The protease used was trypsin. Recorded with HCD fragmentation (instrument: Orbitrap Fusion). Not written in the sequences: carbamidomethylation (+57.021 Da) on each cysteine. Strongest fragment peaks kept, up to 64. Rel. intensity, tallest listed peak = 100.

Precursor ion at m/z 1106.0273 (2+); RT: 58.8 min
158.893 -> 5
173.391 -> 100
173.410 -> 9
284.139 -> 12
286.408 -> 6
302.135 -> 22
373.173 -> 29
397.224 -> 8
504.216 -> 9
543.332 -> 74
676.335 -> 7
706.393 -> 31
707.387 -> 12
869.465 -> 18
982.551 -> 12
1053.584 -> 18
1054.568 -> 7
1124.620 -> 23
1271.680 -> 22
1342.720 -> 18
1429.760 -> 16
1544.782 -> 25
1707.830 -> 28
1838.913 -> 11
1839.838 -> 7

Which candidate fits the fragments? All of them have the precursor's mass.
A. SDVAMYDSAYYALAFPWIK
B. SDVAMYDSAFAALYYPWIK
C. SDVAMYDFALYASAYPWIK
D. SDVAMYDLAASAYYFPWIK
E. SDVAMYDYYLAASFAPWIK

The answer is B, SDVAMYDSAFAALYYPWIK.

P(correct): 0.99
What each peak is: 284.139 is internal PW, 302.135 is b3, 373.173 is b4, 397.224 is internal PWI, 504.216 is b5, 543.332 is y4, 706.393 is y5, 869.465 is y6, 982.551 is y7, 1053.584 is y8, 1124.620 is y9, 1271.680 is y10, 1342.720 is y11, 1429.760 is y12, 1544.782 is y13, 1707.830 is y14, 1838.913 is y15